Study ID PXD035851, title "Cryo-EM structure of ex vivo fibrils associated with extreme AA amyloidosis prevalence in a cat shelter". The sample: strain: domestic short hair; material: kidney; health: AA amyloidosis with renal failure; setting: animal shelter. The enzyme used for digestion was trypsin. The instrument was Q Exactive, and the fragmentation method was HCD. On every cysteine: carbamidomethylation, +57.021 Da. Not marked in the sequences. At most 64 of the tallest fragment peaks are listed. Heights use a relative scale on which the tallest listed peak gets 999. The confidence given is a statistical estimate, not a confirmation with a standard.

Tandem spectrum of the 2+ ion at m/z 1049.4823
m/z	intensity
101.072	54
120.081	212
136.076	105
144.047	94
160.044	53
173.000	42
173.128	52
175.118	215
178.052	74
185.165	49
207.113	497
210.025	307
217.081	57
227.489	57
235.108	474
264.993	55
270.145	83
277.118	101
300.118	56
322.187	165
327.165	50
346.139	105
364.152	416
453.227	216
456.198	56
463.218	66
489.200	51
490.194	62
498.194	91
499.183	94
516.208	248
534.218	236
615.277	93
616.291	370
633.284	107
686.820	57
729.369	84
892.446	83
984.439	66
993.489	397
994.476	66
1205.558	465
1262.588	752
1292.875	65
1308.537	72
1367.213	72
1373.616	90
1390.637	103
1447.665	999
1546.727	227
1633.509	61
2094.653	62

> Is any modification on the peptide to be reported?
None.

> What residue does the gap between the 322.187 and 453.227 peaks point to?
The difference is 131.040, which corresponds to methionine (M), residue mass 131.040.

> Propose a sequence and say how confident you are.
SFESTVGQGPDTYIYMFR
Posterior probability: 99%

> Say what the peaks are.
- 101.07: immonium Q
- 120.08: immonium F
- 136.08: immonium Y
- 175.12: y1
- 207.11: a2
- 217.08: internal ES
- 235.11: b2
- 277.12: internal FE
- 322.19: y2
- 346.14: b3-18
- 364.15: b3
- 453.23: y3
- 534.22: b5-18
- 616.29: y4
- 633.28: b6-18
- 686.82: y11-18^2+
- 729.37: y5
- 892.45: y6
- 993.49: y7
- 1205.56: y9
- 1262.59: y10
- 1373.62: y11-17
- 1390.64: y11
- 1447.67: y12
- 1546.73: y13

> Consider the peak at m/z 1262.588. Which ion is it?
The peak at m/z 1262.588 is assigned to y10, which represents the last 10 residues (GPDTYIYMFR), charge 1+.